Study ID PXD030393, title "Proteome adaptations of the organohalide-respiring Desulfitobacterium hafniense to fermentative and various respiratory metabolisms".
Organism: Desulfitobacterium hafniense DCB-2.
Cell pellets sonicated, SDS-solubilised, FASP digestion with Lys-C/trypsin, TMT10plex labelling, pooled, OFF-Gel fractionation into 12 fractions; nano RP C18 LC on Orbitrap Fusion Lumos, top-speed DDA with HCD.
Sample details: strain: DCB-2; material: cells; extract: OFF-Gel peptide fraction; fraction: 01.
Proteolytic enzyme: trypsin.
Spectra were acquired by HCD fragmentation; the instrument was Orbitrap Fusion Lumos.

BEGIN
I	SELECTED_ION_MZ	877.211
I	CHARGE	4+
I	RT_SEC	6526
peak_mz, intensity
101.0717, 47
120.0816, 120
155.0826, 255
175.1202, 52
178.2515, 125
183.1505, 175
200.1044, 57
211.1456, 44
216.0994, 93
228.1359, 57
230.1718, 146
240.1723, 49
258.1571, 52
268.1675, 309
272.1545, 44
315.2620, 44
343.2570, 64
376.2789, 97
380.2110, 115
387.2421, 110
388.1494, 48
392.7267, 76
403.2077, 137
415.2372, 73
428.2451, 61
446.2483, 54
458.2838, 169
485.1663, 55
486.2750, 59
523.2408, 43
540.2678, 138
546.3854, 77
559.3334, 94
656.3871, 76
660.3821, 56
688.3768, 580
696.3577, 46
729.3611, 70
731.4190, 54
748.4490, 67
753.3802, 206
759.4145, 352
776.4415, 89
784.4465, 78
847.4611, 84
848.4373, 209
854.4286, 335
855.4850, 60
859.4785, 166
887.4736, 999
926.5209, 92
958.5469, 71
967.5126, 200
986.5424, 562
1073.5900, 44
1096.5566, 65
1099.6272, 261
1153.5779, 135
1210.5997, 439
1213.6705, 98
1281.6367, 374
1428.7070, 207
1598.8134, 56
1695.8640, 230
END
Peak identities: 175.1202 -> y1 +R; 403.2077 -> y4 +GGN; 540.2678 -> y5 +H; 696.3577 -> y7 +GV; 753.3802 -> y8 +G; 854.4286 -> y9 +T; 967.5126 -> y10 +I; 1096.5566 -> y11 +E; 1153.5779 -> y12 +G; 1210.5997 -> y13 +G; 1281.6367 -> y14 +A; 1428.7070 -> y15 +F; 1598.8134 -> y17 +GL; 1695.8640 -> y18 +P; 848.4373 -> y18++; 343.2570 -> b1 +(tmt)-I; 458.2838 -> b2 +N(deam); 559.3334 -> b3 +T; 688.3768 -> b4 +E; 759.4145 -> b5 +A; 887.4736 -> b6 +Q; 986.5424 -> b7 +V; 1099.6272 -> b8 +L; 1213.6705 -> b9 +N; 523.2408 -> y5-NH3; 315.2620 -> a1; 660.3821 -> a4; 731.4190 -> a5; 859.4785 -> a6; 958.5469 -> a7; 155.0826 -> int(PG); 183.1505 -> int(PI-CO); 200.1044 -> int(AQ); 211.1456 -> int(PI); 216.0994 -> int(NT); 228.1359 -> int(QV); 268.1675 -> int(IPG); 388.1494 -> int(NTDG); 415.2372 -> int(PGLF); 486.2750 -> int(PGLFA); 101.0717 -> imm(Q); 120.0816 -> imm(F); 230.1718 -> intact tag
Candidate: (tmt)-IN(deam)TEAQVLNTDGNPIPGLFAGGEITGGVHGGNR
Posterior probability: 99%
Molecular formula: C148[13C]4H242N43[15N]O51
Intensity explained: 83%
Backbone bonds with an ion: 23 of 32
Source protein: Urocanate reductase (Dhaf_4309, B8FUP4)
Residues: 428-460
Measured neutral mass: 3504.815 Da
Residues the ladder does not order: T10-I15, G17-L18, G27-V28, G30-N32